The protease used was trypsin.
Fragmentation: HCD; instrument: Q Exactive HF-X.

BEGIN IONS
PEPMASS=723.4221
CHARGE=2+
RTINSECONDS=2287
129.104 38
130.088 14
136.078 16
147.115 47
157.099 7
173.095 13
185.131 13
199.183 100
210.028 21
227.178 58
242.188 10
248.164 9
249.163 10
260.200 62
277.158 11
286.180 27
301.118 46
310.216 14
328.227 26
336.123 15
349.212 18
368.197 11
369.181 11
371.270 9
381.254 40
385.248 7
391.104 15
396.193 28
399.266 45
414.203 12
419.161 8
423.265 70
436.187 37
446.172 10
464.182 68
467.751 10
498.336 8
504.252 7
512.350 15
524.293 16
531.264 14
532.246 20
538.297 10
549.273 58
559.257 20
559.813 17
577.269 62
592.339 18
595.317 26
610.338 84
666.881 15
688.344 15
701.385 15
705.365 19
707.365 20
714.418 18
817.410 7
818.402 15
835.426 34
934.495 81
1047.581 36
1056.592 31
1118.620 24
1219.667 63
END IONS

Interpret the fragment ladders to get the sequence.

The precursor ion at m/z 723.4221 carries charge 2+, so its neutral mass is 1444.830 Da.

With water plus a proton (19.018) as the starting point, the y ladder from the C-terminus reads:
y1 147.115: +128.097 = K
y2 248.164: +101.049 = T
y3 349.212: +101.048 = T
y5 592.339: +243.127 = maybe D + K, or R + S; order not shown
y6 707.365: +115.026 = D
y7 835.426: +128.061 = Q
y8 934.495: +99.069 = V
y9 1047.581: +113.086 = L/I
y10 1118.620: +71.039 = A
y11 1219.667: +101.047 = T
Last y ion to whole peptide (MH+): 226.17 = possibly L/I + L/I

Here is the b series, read from the N-terminus and starting from a proton (1.007):
b2 227.178: +226.171 = possibly L/I + L/I
b3 328.227: +101.049 = T
b4 399.266: +71.039 = A
b5 512.350: +113.084 = L/I

From these steps alone: [226.171]TALVQD[243.127]TTK. Mass does not tell L from I, so L stands for either.

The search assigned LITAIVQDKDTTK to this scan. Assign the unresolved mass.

226.171: LI, 226.168 by calculation
243.127: KD, 243.122 by calculation
Its calculated mass is 1444.814 Da, and the precursor gives 1444.830.

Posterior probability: 99%
Assigned peaks: 129.104 is y1-H2O, 130.088 is y1-NH3, 147.115 is y1, 173.095 is internal TA, 185.131 is internal AI, 199.183 is a2, 227.178 is b2, 248.164 is y2, 286.180 is internal ITA, 310.216 is b3-H2O, 328.227 is b3, 349.212 is y3, 371.270 is a4, 381.254 is b4-H2O, 385.248 is internal TAIV, 399.266 is b4, 467.751 is y8²⁺, 512.350 is b5, 524.293 is y9²⁺, 559.813 is y10²⁺, 592.339 is y5, 610.338 is y11²⁺, 666.881 is y12²⁺, 707.365 is y6, 714.418 is prec-H2O²⁺, 817.410 is y7-H2O, 818.402 is y7-NH3, 835.426 is y7, 934.495 is y8, 1047.581 is y9, 1118.620 is y10, 1219.667 is y11